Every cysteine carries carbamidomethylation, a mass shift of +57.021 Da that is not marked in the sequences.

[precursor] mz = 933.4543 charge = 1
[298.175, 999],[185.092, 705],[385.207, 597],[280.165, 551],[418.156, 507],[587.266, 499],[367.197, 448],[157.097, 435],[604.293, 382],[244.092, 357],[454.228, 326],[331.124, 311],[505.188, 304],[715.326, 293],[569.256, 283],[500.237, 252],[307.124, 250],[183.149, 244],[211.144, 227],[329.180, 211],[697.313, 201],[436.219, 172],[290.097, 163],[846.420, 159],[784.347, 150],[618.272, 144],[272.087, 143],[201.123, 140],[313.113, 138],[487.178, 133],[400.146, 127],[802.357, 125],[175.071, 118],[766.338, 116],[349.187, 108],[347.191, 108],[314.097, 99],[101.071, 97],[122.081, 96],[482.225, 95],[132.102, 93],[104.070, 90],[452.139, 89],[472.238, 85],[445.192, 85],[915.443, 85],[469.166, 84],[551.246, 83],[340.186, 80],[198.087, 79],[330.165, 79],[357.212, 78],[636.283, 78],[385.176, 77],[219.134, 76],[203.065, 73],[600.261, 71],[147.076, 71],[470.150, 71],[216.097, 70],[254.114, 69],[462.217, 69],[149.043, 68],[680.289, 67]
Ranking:
#1 SPISSDQSL, very strong
Formula: C38H64N10O17
Calculated mass: 932.4451 Da
Precursor error: +2.1 ppm
Matched intensity: 74%
Bonds covered: 8 of 8
Source protein: Mediator of RNA polymerase II transcription subunit 1 (MED1, Q15648)
Taxon: Homo sapiens
Precursor neutral mass: 932.447 Da
Residues the ladder does not order: none
Assignments: 298.175 b3, 185.092 b2, 385.207 b4, 418.156 SSDQ internal, 587.266 b6, 367.197 b4-18, 157.097 a2, 244.092 DQ internal, 454.228 b5-18, 331.124 SDQ internal, 715.326 b7, 569.256 b6-18, 500.237 PISSD internal, 183.149 PI-28 internal, 211.144 PI internal, 329.180 y3-18, 697.313 b7-18, 290.097 SSD internal, 846.420 y8, 784.347 b8-18, 618.272 y6-18, 272.087 SSD-18 internal, 201.123 y2-18, 313.113 SDQ-18 internal, 802.357 b8, 175.071 SS internal, 347.191 y3, 101.071 immonium Q, 132.102 y1, 472.238 b5, 445.192 y4-17, 915.443 p-18, 198.087 QS-18 internal, 357.212 a4, 636.283 y6, 219.134 y2, 203.065 SD internal, 147.076 SS-28 internal, 216.097 QS internal, 462.217 y4

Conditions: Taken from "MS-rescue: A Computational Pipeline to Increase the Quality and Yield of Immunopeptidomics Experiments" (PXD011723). In terms of species, the sample is from Homo sapiens. No protease was added before measurement. Acquisition instrument: Orbitrap Fusion Lumos.